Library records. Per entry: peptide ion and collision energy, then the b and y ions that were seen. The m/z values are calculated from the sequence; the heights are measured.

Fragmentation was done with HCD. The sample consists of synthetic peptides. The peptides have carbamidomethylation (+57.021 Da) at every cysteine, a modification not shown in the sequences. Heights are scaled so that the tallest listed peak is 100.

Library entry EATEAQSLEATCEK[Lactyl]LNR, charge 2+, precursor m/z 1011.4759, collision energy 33
175.119	100	y1
201.087	13	b2
302.135	24	b3
402.246	16	y3

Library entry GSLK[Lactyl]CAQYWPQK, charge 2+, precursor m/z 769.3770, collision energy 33
145.061	1	b2
147.113	10	y1
258.145	14	b3
275.171	12	y2
372.224	100	y3
458.261	4	b4
558.303	21	y4
640.808	2	y9^2+
721.367	9	y5
849.425	6	y6
920.462	19	y7
1280.609	1	y9

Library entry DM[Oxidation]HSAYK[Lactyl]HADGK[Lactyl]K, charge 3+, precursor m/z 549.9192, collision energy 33
147.113	28	y1
263.070	12	b2
364.190	61	y6^2+
400.129	20	b3
404.250	70	y3
519.277	62	y4
529.722	20	b8^2+
545.780	13	y8^2+
558.198	13	b5
581.299	33	y9^2+
590.314	100	y5
624.815	62	y10^2+
693.344	61	y11^2+
727.373	82	y6
927.489	14	y7

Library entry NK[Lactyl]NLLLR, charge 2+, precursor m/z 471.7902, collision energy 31
175.119	40	y1
288.203	27	y2
315.166	46	b2
384.734	1	b6^2+
401.287	22	y3
414.769	5	y6^2+
429.209	10	b3
514.371	24	y4
542.293	4	b4
628.414	100	y5
655.377	1	b5
768.461	1	b6
828.530	11	y6